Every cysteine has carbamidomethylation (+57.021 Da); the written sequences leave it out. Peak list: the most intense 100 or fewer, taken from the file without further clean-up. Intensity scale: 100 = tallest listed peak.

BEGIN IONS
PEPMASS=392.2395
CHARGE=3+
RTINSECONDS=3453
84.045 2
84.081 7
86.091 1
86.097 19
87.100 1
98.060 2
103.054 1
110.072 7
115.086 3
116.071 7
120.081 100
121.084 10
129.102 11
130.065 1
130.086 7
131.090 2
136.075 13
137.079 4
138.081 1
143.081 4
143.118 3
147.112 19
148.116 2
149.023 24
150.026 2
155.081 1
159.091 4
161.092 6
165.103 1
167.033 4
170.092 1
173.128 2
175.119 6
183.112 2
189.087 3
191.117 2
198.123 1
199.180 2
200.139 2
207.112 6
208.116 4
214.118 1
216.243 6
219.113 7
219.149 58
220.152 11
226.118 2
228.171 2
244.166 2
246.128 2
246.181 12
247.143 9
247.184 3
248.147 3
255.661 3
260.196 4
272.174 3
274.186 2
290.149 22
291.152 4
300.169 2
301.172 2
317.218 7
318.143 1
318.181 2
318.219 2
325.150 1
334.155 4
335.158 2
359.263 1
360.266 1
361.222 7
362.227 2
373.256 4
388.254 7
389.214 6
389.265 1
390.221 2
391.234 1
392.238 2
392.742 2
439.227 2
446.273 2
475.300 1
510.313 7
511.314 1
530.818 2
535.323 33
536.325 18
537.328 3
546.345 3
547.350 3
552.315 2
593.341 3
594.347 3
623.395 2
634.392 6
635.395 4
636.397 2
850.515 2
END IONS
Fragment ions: 175.119 -> y(1) | 274.186 -> y(2) | 373.256 -> y(3) | 510.313 -> y(4) | 255.661 -> y(4) 2+ | 623.395 -> y(5) | 850.515 -> y(7) | 475.300 -> y(8) 2+ | 226.118 -> b(2) | 439.227 -> b(4) | 552.315 -> b(5) | 247.143 -> y(4)-NH3 2+ | 530.818 -> y(9)-NH3 2+ | 198.123 -> a(2) | 392.238 -> precursor 3+ | 84.045 -> Imm-Q-NH3 | 86.097 -> Imm-L/I | 110.072 -> Imm-H | 87.100 -> Imm-L/I isotope | 511.314 -> y(4) isotope
Leading candidate: PQVNLLHVVR
Est. probability: 90%
Error: -1.3 ppm; Explained intensity: 13%; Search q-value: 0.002; Measured neutral mass: 1173.697 Da; Order not shown by the fragments: P1-Q2

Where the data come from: Digested with trypsin. Spectra were acquired by HCD fragmentation; the instrument was Q Exactive HF-X.